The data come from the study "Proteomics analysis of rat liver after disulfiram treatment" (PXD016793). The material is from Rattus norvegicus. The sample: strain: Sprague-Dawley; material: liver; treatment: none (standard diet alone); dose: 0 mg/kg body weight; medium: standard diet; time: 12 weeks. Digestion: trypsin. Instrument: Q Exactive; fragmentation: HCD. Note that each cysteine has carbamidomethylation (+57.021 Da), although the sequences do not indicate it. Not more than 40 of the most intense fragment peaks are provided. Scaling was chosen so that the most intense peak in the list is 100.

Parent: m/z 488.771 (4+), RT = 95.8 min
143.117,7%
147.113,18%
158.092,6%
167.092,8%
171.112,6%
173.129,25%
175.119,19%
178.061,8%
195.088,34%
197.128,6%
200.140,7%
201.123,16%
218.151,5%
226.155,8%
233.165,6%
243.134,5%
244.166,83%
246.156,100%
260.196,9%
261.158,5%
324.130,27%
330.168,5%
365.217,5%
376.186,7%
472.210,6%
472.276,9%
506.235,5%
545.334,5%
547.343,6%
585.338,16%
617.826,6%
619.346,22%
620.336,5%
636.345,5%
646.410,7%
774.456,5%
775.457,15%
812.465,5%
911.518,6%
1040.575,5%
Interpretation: GHEVTVLRPSASVFLDPK 90%
Mods: none
Monoisotopic mass: 1951.0527 Da
Backbone bonds with an ion: 7 of 17
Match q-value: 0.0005
Protein's organism: Rattus norvegicus
Assigned peaks:
mz,ion
147.113,y1
167.092,a2
195.088,b2
226.155,y2-H2O
244.166,y2
324.130,b3
330.168,int EVT
376.186,int FLD
472.276,y4
506.235,b5-H2O
617.826,b12 2+
619.346,y5